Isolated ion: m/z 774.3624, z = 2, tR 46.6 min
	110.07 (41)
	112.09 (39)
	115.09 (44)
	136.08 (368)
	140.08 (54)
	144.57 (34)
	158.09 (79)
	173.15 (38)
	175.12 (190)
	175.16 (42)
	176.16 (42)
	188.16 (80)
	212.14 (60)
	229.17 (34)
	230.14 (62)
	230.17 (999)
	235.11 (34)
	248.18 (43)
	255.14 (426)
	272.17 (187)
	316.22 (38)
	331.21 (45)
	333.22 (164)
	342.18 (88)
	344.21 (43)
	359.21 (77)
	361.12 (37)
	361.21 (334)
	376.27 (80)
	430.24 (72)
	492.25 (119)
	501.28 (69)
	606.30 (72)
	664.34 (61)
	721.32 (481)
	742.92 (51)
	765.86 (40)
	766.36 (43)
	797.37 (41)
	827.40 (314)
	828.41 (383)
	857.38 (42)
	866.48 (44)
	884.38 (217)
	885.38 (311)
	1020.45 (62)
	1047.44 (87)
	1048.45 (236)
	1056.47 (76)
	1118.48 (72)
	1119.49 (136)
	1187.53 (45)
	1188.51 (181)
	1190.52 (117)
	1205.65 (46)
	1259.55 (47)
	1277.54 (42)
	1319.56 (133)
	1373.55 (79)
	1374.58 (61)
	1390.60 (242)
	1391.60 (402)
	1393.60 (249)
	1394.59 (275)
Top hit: [+229.1629]-MMNDYYAASPR, almost certain
Calculated monoisotopic mass: 1546.7111 Da
Error: -0.6 ppm
Explained intensity: 54%
Precursor neutral mass: 1546.710 Da
Residues whose order the peaks leave open: none
Peaks accounted for: 112.09 [imm R-NH3]; 136.08 [imm Y]; 158.09 [y1-NH3]; 175.12 [y1]; 230.17 [intact tag]; 255.14 [y2-NH3]; 272.17 [y2]; 333.22 [a1]; 342.18 [y3-NH3]; 359.21 [y3]; 361.12 [int. MND]; 361.21 [b1]; 430.24 [y4]; 492.25 [b2]; 501.28 [y5]; 606.30 [b3]; 664.34 [y6]; 721.32 [b4]; 765.86 [prec-NH3²⁺]; 766.36 [prec-NH3²⁺ isotope]; 827.40 [y7]; 884.38 [b5]; 1047.44 [b6]; 1056.47 [y9]; 1118.48 [b7]; 1187.53 [y10]

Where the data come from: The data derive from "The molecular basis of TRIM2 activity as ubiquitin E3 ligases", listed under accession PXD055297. Species in the dataset: Homo sapiens and Mus musculus. Sample details: method: TMT isobaric labelling, high pH reversed-phase fractionation, nanoLC-MS/MS DDA; fraction: fraction 11. Peptides were produced with trypsin as the protease. Fragment ions were generated by HCD.